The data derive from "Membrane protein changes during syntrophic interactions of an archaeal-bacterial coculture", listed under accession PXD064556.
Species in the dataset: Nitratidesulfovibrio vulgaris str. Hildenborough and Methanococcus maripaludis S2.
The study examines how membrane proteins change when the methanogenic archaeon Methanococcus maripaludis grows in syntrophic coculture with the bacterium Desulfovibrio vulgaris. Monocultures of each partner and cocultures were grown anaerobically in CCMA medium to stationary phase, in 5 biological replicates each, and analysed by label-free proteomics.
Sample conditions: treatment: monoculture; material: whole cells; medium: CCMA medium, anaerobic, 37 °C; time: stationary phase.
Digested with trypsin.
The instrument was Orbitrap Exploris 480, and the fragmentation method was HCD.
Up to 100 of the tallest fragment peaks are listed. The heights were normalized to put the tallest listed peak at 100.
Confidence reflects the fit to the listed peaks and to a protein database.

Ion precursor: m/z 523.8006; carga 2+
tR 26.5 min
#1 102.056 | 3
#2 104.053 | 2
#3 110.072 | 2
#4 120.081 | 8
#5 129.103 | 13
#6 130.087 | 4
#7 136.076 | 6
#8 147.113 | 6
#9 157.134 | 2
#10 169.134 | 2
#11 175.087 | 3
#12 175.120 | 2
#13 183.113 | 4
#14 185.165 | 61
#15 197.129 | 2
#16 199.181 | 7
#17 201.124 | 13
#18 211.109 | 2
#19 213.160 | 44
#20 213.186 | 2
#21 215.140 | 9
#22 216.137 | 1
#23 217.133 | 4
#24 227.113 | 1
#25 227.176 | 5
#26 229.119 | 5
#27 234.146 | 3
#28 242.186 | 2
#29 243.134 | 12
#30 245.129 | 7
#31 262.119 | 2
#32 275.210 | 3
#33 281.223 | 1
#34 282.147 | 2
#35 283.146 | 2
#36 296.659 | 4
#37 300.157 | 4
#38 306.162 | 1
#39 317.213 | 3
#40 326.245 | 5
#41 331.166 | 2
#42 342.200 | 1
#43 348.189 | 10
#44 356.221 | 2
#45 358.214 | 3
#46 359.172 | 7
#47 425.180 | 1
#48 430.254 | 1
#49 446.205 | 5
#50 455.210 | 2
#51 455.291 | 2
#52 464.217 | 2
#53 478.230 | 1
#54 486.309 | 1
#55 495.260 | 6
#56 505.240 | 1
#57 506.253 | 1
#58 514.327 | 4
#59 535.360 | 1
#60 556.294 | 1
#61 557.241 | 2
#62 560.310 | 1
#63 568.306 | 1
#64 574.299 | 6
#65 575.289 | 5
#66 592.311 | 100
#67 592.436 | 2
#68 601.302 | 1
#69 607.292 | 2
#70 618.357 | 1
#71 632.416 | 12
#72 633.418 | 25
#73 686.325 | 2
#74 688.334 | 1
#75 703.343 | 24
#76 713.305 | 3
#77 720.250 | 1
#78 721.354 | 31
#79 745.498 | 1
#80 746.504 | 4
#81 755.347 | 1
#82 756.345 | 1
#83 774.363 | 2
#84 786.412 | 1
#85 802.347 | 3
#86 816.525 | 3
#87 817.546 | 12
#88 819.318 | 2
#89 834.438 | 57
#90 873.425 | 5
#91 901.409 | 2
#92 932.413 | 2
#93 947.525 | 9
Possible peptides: {"VLIEPFNSK": "99%"}
Modified residues: none; Elemental formula: C49H79N11O14; Calculated monoisotopic mass: 1045.5808 Da; Mass error: +5.6 ppm; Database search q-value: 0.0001; Protein match: dCTP deaminase, dUMP-forming (dcd, Q6LXC6); Taxon: Methanococcus maripaludis; Stretches of unproven order: none
Fragment ions:
* 102.056 = immonium E
* 120.081 = immonium F
* 129.103 = y(1)-H2O
* 130.087 = y(1)-NH3
* 147.113 = y(1)
* 185.165 = a(2)
* 199.181 = internal-LI-CO
* 213.160 = b(2)
* 215.140 = internal-IE-CO
* 216.137 = y(2)-H2O
* 217.133 = internal-PF-CO
* 227.176 = internal-LI
* 234.146 = y(2)
* 243.134 = internal-IE
* 245.129 = internal-PF
* 262.119 = internal-FN
* 296.659 = y(5)²⁺
* 326.245 = b(3)
* 331.166 = y(3)-NH3
* 348.189 = y(3)
* 356.221 = internal-LIE
* 359.172 = internal-PFN
* 446.205 = internal-PFNS
* 455.291 = b(4)
* 478.230 = y(4)-NH3
* 495.260 = y(4)
* 574.299 = y(5)-H2O
* 575.289 = y(5)-NH3
* 592.311 = y(5)
* 703.343 = y(6)-H2O
* 721.354 = y(6)
* 834.438 = y(7)
* 947.525 = y(8)
Looks chimeric with: EVALPFIKK (2+, m/z 522.83): b(2) 229.119, y(2) 275.210, b(3) 300.157, y(4) 535.360, y(5) 632.416, y(6) 745.498